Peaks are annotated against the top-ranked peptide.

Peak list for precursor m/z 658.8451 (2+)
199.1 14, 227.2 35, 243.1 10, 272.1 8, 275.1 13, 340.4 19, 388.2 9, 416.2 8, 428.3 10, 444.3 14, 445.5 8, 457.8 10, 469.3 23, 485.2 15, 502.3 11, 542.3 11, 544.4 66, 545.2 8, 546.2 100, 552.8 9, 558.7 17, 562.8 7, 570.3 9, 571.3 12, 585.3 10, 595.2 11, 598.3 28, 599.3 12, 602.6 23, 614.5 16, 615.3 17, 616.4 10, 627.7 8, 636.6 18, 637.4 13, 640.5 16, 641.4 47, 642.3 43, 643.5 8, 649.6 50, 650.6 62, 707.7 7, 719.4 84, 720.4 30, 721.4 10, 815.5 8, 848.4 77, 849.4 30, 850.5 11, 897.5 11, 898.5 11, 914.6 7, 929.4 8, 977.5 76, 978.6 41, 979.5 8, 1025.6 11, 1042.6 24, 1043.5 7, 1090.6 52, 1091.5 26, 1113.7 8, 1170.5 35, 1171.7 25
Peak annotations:
* 275.1 = y2
* 388.2 = y3
* 502.3 = y4
* 719.4 = y6
* 848.4 = y7
* 977.5 = y8
* 1090.6 = y9
* 546.2 = y9^2
* 602.6 = y10^2
* 227.2 = b2
* 340.4 = b3
* 469.3 = b4
* 598.3 = b5
* 815.5 = b7
* 929.4 = b8
* 1042.6 = b9
* 1170.5 = b10
* 485.2 = y4-NH3
* 1025.6 = b9-NH3
* 649.6 = precursor-H2O^2
* 599.3 = b5+i
* 720.4 = y6+i
* 849.4 = y7+i
* 978.6 = y8+i
* 1043.5 = b9+i
* 1091.5 = y9+i
* 1171.7 = b10+i
Best candidate: LLIEEGC(+57.02)NIQK - very strong, 99%
Modifications: carbamidomethylation on C7
Elemental formula: C56H97N15O19S
Mass error: -3.7 ppm
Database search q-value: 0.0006
From protein: Succinate--CoA ligase [ADP-forming] subunit beta (sucC, A0A7V9Z4N6)

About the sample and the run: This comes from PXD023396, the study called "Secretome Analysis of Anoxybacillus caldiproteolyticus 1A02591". Taxon: Thermaerobacillus caldiproteolyticus. Recorded for this sample: strain: 1A02591; material: culture supernatant (secretome); medium: casein medium (0.3% casein, 0.2% yeast extract, artificial seawater, pH 7.5); time: 12 h growth at 55°C; extract: TCA/acetone precipitated proteins, trypsin digest; genome: JAEILW000000000. The peptides come from proteins digested with trypsin. The measurements used LTQ Orbitrap Elite as the mass spectrometer and CID for fragmentation. Fragment tolerance: 0.5 m/z.